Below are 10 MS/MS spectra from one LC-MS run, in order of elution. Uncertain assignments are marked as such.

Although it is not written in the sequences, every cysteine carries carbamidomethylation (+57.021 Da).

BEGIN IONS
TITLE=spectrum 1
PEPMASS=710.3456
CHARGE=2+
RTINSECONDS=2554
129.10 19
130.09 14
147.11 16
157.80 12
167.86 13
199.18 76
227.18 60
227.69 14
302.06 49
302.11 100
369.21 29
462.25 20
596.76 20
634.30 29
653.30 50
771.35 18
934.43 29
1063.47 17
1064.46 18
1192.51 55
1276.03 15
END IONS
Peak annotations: 147.11 (y1 +K) | 462.25 (y4 +VSE) | 634.30 (y6 +GD) | 934.43 (y8 +YH) | 1063.47 (y9 +E) | 1192.51 (y10 +E) | 596.76 (y10++) | 653.30 (y11++ +L) | 227.18 (b2 +IL) | 129.10 (y1-H2O) | 130.09 (y1-NH3) | 199.18 (a2)
Best candidate: ILEEYHGDVSEK at M+1 (0.99)
Elemental formula: C62H95N15O23
Explained intensity: 60%
Backbone bonds with an ion: 7 of 11
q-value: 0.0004
Order not fixed by the main ion series: Y5-H6, G7-D8, V9-E11

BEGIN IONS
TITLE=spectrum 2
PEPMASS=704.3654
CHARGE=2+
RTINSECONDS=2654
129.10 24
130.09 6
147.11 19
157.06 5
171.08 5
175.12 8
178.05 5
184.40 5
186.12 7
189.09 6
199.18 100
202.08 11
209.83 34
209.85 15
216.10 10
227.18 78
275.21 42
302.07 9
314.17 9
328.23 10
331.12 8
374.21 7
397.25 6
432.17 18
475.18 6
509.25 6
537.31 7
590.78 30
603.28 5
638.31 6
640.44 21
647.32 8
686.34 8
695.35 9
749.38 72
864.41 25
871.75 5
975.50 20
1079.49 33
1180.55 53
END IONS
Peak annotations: 147.11 (y1 +K) | 275.21 (y2 +K) | 537.31 (y4 +FD) | 749.38 (y6 +PD) | 864.41 (y7 +D) | 1079.49 (y9 +SQ) | 1180.55 (y10 +T) | 590.78 (y10++) | 647.32 (y11++ +L) | 227.18 (b2 +IL) | 328.23 (b3 +T) | 129.10 (y1-H2O) | 130.09 (y1-NH3) | 638.31 (y11-H2O++) | 397.25 (b4-H2O) | 199.18 (a2) | 695.35 (precursor-NH3++) | 171.08 (int. TS-H2O) | 189.09 (int. TS) | 216.10 (int. SQ) | 331.12 (int. SQD) | 432.17 (int. TSQD) | 475.18 (int. DPDF) | 603.28 (int. PDFDK)
Best candidate: ILTSQDPDFDKK at M+1 (0.99)
Elemental formula: C62H99N15O22
Explained intensity: 77%
Backbone bonds with an ion: 8 of 11
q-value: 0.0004
Order not fixed by the main ion series: S4-Q5, P7-D8, F9-D10

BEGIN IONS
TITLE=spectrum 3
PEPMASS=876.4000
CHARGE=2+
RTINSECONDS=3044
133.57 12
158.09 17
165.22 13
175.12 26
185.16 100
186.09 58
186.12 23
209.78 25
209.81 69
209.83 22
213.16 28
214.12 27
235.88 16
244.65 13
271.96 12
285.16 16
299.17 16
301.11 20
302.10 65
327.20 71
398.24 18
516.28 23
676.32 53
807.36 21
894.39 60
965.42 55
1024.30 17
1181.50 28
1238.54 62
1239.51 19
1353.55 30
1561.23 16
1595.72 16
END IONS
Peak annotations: 175.12 (y1 +R) | 516.28 (y5) | 676.32 (y6 +C) | 807.36 (y7 +M) | 894.39 (y8 +S) | 965.42 (y9 +A) | 1181.50 (y11 +SE) | 1238.54 (y12 +G) | 1353.55 (y13 +D) | 213.16 (b2 +VI) | 327.20 (b3 +N) | 398.24 (b4 +A) | 158.09 (y1-NH3) | 185.16 (a2) | 186.09 (int. NA) | 285.16 (int. NGI) | 299.17 (int. INA) | 301.11 (int. NAD)
Best candidate: VINADGSEASMCGNGIR at M+1 (0.95)
Elemental formula: C68H115N23O27S2
Explained intensity: 66%
Backbone bonds with an ion: 11 of 16
Order not fixed by the main ion series: V1-I2, S7-E8, G13-I16

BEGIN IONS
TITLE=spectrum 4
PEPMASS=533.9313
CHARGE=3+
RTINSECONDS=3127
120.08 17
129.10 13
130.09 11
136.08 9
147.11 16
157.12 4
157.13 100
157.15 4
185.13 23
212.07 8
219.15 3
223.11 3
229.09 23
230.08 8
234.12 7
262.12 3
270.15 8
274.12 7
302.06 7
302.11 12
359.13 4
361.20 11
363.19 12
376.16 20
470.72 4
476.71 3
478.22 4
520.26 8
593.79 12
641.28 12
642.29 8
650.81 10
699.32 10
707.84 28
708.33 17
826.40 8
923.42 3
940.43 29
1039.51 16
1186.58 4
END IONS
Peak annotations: 147.11 (y1 +K) | 363.19 (y3 +SE) | 478.22 (y4 +D) | 641.28 (y5 +Y) | 826.40 (y7 +GK) | 940.43 (y8 +N) | 470.72 (y8++) | 1039.51 (y9 +V) | 520.26 (y9++) | 1186.58 (y10 +F) | 593.79 (y10++) | 650.81 (y11++ +N) | 707.84 (y12++ +N) | 185.13 (b2 +AL) | 129.10 (y1-H2O) | 130.09 (y1-NH3) | 923.42 (y8-NH3) | 642.29 (y11-NH3++) | 699.32 (y12-NH3++) | 157.13 (a2) | 229.09 (int. NN) | 234.12 (int. NF-CO) | 262.12 (int. NF) | 376.16 (int. NNF) | 120.08 (imm(F)) | 136.08 (imm(Y))
Best candidate: ALNNFVNGKYDSEK at M+1 (0.98)
Elemental formula: C70H107N19O24
Explained intensity: 81%
Backbone bonds with an ion: 10 of 13
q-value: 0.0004
Order not fixed by the main ion series: A1-L2, G8-K9, S12-E13

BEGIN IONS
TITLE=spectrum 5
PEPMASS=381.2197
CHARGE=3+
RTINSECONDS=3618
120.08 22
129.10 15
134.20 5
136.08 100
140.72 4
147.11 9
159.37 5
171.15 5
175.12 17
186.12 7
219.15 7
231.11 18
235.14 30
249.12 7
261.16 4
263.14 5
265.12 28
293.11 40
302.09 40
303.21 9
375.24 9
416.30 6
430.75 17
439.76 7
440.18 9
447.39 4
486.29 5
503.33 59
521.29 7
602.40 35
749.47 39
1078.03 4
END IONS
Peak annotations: 175.12 (y1 +R) | 303.21 (y2 +K) | 416.30 (y3 +I) | 503.33 (y4 +S) | 602.40 (y5 +V) | 749.47 (y6 +F) | 375.24 (y6++) | 439.76 (y7++ +E) | 521.29 (y8++ +Y) | 263.14 (b2 +VY) | 430.75 (y7-H2O++) | 235.14 (a2) | 265.12 (int. YE-CO) | 293.11 (int. YE) | 440.18 (int. YEF) | 120.08 (imm(F)) | 136.08 (imm(Y))
Best candidate: VYEFVSIKR at M+1 (0.99)
Elemental formula: C54H85N13O14
Explained intensity: 76%
Backbone bonds with an ion: 8 of 8
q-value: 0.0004
Order not fixed by the main ion series: none

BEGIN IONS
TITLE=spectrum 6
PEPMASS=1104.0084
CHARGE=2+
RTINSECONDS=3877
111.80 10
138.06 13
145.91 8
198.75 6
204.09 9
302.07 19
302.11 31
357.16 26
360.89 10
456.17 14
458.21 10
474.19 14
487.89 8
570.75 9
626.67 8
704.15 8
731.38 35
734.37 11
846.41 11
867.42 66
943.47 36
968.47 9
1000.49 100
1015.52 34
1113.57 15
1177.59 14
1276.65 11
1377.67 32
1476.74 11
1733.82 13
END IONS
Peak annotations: 731.38 (y7) | 846.41 (y8 +N(deam)) | 943.47 (y9 +P) | 1000.49 (y10 +G) | 1113.57 (y11 +I) | 1276.65 (y12 +Y) | 1377.67 (y13 +T) | 1476.74 (y14 +V) | 1733.82 (y16 +PC) | 867.42 (y16++) | 474.19 (b5) | 456.17 (b5-H2O) | 357.16 (int. PCV)
Best candidate: AEDGTPCVTYIGPN(deam)GAGHYVK (0.90)
Elemental formula: C96H143N25O33S
Mass error: +1.0 ppm
Explained intensity: 64%
Backbone bonds with an ion: 9 of 20
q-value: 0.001
Order not fixed by the main ion series: A1-T5, P6-C7, G15-K21

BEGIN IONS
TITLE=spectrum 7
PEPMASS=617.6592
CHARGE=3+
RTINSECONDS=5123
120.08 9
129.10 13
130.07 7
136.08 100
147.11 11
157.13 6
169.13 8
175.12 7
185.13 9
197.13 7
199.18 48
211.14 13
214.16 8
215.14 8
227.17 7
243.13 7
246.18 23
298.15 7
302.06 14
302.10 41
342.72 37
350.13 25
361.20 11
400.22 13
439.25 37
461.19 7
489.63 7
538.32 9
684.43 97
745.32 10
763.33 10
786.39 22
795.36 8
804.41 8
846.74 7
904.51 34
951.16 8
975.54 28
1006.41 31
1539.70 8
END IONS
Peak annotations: 147.11 (y1 +K) | 246.18 (y2 +V) | 361.20 (y3 +D) | 684.43 (y6 +PLI) | 342.72 (y6++) | 904.51 (y8 +GY) | 975.54 (y9 +A) | 763.33 (b7) | 129.10 (y1-H2O) | 745.32 (b7-H2O) | 157.13 (int. LA-CO) | 185.13 (int. LA) | 199.18 (int. LI-CO) | 211.14 (int. PL) | 227.17 (int. LI) | 400.22 (int. KN(deam)GV) | 439.25 (int. PLID) | 136.08 (imm(Y))
Best candidate: ESM(ox)KN(deam)GVLAGYPLIDVK (0.90)
Elemental formula: C82H135N19O27S
Mass error: +3.4 ppm
Explained intensity: 66%
Backbone bonds with an ion: 7 of 16
Order not fixed by the main ion series: E1-V7, G10-Y11, P12-I14

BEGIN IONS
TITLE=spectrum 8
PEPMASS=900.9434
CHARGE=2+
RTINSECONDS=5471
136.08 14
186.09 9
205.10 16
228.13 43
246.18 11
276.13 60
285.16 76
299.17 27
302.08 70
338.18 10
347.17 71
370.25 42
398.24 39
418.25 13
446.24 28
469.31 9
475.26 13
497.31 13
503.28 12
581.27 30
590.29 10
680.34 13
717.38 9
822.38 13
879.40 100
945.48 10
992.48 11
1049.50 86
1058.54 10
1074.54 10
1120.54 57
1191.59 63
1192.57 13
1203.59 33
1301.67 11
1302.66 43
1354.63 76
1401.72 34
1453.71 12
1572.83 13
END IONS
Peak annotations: 475.26 (y5) | 590.29 (y6 +D) | 822.38 (y8 +TM) | 879.40 (y9 +G) | 992.48 (y10 +I) | 1049.50 (y11 +G) | 1120.54 (y12 +A) | 1191.59 (y13 +A) | 1354.63 (y14 +Y) | 1453.71 (y15 +V) | 205.10 (b2 +GF) | 276.13 (b3 +A) | 347.17 (b4 +A) | 446.24 (b5 +V) | 680.34 (b7 +YA) | 1192.57 (b13-H2O) | 418.25 (a5) | 228.13 (int. GIG) | 299.17 (int. AGIG) | 136.08 (imm(Y))
Best candidate: GFAAVYAAGIGTMDSGGVR at M+1 (0.99)
Elemental formula: C78H122N22O25S
Explained intensity: 60%
Backbone bonds with an ion: 12 of 18
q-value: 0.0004
Order not fixed by the main ion series: G1-F2, T12-M13, S15-R19

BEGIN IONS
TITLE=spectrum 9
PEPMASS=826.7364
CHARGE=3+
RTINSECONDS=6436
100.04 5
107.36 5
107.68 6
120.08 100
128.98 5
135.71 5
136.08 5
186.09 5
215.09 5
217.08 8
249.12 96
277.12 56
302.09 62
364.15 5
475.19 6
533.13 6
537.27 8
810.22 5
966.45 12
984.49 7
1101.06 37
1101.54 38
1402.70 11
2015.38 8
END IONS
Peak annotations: 537.27 (y4) | 966.45 (y8) | 1402.70 (y12) | 1101.06 (y19++) | 277.12 (b2 +FE) | 364.15 (b3 +S) | 984.49 (y17-NH3++) | 475.19 (b4-H2O) | 249.12 (a2) | 217.08 (int. ES) | 120.08 (imm(F))
Best candidate: FESEQLNNLHSLVSNLDENFK at M+1 (0.80); or something else (0.20)

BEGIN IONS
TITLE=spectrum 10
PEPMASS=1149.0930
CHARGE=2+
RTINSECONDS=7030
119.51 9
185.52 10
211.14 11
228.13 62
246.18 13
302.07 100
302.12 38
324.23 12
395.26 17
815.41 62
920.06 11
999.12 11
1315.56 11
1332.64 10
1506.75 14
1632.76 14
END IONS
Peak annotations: 246.18 (y2 +VK) | 815.41 (y7) | 1632.76 (y15) | 228.13 (b2 +LN) | 395.26 (int. PIIA)
Best candidate: LNIPIIAMVDTNADPDEIDVK at M+1 (0.60); or something else (0.40)

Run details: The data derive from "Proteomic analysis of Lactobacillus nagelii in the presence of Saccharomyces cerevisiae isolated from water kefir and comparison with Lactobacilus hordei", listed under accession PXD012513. Sample conditions: organism: Liquorilactobacillus hordei; strain: TMW 1.1822; material: whole culture cells; treatment: none (single culture); time: 10 hour; medium: water kefir medium. Peptides were produced with trypsin as the protease. MS/MS on Q Exactive HF, fragmentation by HCD.